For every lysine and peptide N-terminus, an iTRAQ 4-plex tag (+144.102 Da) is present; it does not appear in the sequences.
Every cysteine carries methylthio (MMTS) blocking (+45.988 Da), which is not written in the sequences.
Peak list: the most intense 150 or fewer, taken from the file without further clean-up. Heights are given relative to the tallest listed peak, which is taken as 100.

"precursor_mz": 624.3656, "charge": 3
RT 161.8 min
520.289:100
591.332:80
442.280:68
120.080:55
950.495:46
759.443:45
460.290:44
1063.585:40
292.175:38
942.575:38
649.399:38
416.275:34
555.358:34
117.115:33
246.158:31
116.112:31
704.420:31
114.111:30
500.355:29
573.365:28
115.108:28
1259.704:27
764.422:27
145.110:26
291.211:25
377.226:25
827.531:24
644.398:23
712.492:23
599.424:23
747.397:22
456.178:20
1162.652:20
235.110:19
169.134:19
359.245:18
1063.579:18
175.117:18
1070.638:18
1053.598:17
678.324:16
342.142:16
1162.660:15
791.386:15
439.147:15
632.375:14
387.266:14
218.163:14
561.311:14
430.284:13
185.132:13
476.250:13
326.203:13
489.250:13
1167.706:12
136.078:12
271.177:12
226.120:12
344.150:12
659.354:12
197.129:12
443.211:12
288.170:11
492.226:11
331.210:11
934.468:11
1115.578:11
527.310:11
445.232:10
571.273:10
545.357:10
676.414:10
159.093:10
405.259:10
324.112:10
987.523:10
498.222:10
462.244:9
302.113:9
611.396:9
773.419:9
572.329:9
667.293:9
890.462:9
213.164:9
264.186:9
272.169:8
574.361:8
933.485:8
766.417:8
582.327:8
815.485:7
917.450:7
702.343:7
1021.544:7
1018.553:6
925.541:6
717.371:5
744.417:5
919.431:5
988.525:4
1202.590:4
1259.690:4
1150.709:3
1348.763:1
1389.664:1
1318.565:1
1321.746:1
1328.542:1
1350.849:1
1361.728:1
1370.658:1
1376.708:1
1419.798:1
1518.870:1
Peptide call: FIDALPQDDLVLVIR
ID confidence: confident
Chemical formula: C84[13C]3H143N20[15N]O24 | Calculated monoisotopic mass: 1870.0686 Da | Precursor mass error: +3.4 ppm | Share of listed intensity explained: 36% | Bond coverage: 12 of 14 | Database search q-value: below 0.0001 | Measured neutral mass: 1870.075 Da | Stretches of unproven order: D9-L10, V13-I14
Fragment ions: {"520.289": "b3", "591.332": "b4", "120.080": "F immonium", "292.175": "b1", "942.575": "y8", "117.115": "reporter", "116.112": "reporter", "704.420": "b5", "114.111": "reporter", "500.355": "y4", "115.108": "reporter", "145.110": "cleaved tag", "827.531": "y7", "599.424": "y5", "175.117": "y1", "1070.638": "y9", "1053.598": "y9-NH3", "632.375": "y11-NH3^2", "387.266": "y3", "271.177": "y2-NH3", "443.211": "internal DDLV", "527.310": "y9-NH3^2", "676.414": "y12^2", "405.259": "b2", "264.186": "a1", "925.541": "y8-NH3"}

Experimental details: Sample origin: Acidithiobacillus ferrooxidans ATCC 53993. Sample conditions: strain: ATCC 53993; material: cells; itraq mix: control (114), adapted to 100 mM CdSO4 (115), 60 min shock in 75 mM CdSO4 (116). The sample was digested using trypsin. The spectra were recorded on TripleTOF 5600.